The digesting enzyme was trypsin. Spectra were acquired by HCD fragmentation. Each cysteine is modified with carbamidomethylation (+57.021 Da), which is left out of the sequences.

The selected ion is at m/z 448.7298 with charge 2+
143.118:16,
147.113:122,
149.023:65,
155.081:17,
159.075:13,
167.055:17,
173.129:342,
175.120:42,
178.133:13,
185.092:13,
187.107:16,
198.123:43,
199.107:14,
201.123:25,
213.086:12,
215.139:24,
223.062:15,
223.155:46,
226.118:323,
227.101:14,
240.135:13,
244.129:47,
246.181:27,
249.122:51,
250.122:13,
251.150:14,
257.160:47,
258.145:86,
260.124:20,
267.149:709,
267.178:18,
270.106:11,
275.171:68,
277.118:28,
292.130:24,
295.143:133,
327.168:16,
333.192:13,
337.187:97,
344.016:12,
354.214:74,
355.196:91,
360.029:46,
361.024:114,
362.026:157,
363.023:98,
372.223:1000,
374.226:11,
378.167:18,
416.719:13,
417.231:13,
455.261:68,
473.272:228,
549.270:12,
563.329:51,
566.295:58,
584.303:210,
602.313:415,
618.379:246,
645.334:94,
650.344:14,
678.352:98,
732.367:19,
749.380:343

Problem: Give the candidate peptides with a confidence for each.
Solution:
#1 FFETPQK [firm]

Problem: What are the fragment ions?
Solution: 147.11 is y1, 275.17 is y2, 372.22 is y3, 473.27 is y4, 602.31 is y5, 749.38 is y6, 295.14 is b2, 257.16 is y2-H2O, 258.15 is y2-NH3, 354.21 is y3-H2O, 355.20 is y3-NH3, 455.26 is y4-H2O, 584.30 is y5-H2O, 267.15 is a2, 198.12 is internal PQ-CO, 199.11 is internal TP, 226.12 is internal PQ, 249.12 is internal FE-CO, 277.12 is internal FE, 327.17 is internal TPQ, 378.17 is internal FET

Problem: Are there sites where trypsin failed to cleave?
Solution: None.

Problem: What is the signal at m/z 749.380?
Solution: The ion observed at m/z 749.380 is y6. It represents the last 6 residues (FETPQK), charge 1+.

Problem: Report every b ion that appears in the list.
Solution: b2.

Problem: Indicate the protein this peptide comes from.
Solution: Mannose-6-phosphate isomerase (B9G79_04660, A0A1Z3N617, Bdellovibrio bacteriovorus), residues 330 to 336.